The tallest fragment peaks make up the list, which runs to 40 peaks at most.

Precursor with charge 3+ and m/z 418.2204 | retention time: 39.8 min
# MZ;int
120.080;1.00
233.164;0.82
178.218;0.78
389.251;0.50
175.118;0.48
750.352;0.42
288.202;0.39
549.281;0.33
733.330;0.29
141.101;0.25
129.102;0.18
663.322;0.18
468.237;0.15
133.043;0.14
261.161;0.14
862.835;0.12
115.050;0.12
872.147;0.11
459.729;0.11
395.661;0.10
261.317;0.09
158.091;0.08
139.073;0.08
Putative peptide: FIK[GG]SNC[Carbamidomethyl]TLR [confident]
Elemental formula: C53H89N17O16S
Calculated monoisotopic mass: 1251.6394 Da
Matched intensity: 70%
Bonds covered: 7 of 8
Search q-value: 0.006
Protein: E3 ubiquitin-protein ligase RNF213 (RNF213, Q63HN8)
Protein positions: 1731-1739
Taxon: Homo sapiens
Measured neutral mass: 1251.639 Da
Specificity: one end was not made by the enzyme
Annotation: 120.080 -> Imm-F, 233.164 -> a(2), 389.251 -> y(3), 175.118 -> y(1), 750.352 -> y(6), 288.202 -> y(2), 549.281 -> y(4), 733.330 -> y(6)-NH3, 663.322 -> y(5), 133.043 -> Imm-C(cam), 261.161 -> b(2), 158.091 -> y(1)-NH3

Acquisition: Sample origin: Homo sapiens. Sample conditions: strain: HEK293T; material: cells; genotype: mysterin RING finger and RZ finger mutant (H4014N/H4509A) overexpression; extract: K-ε-GG ubiquitin remnant peptide enrichment. Digestion protease: trypsin. Acquisition details: instrument Orbitrap Fusion Lumos, fragmentation HCD.